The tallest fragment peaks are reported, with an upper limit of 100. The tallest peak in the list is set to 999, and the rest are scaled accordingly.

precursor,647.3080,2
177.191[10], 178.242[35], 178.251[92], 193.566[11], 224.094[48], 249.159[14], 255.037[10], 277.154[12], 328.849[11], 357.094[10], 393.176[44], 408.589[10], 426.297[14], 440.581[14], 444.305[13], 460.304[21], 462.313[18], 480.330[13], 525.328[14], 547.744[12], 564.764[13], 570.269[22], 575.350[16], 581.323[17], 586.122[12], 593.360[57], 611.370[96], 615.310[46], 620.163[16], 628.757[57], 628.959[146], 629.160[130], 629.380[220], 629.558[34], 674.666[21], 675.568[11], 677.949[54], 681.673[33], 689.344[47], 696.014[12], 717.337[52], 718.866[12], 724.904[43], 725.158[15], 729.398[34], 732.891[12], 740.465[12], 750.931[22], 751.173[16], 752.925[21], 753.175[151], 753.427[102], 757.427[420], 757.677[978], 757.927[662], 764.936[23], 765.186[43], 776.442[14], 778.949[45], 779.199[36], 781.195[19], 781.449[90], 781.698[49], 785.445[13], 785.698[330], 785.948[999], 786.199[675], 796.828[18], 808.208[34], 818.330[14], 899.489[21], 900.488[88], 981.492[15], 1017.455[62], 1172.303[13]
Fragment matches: 570.269 = y4; 717.337 = y5 +F; 1017.455 = y7 +NW; 277.154 = b2 +IY; 981.492 = b7; 564.764 = b8(2+) +M(ox); 249.159 = a2; 615.310 = p-64(2+)
Rank 1: IYNWFTRM(ox)F
Est. probability: 0.90
Modified residues: oxidation on M8
Monoisotopic mass: 1292.6012 Da
Error: +0.2 ppm
Share of listed intensity explained: 4%
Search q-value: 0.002
Measured neutral mass: 1292.601 Da
Residues the ladder does not order: I1-Y2, N3-W4, T6-R7

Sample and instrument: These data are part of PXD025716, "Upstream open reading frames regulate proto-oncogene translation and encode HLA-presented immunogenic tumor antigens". Sample from Homo sapiens. The sample: material: CD34-enriched hematopoietic progenitor cells from mobilized blood; clinical group: benign (no hematological malignancy); extract: HLA class I peptides (W6/32 immunoaffinity); method: nano-LC-MS/MS, Orbitrap Fusion Lumos, CID, positive. A protease was not used on the sample before the peptides were measured. The method of fragmentation was CID.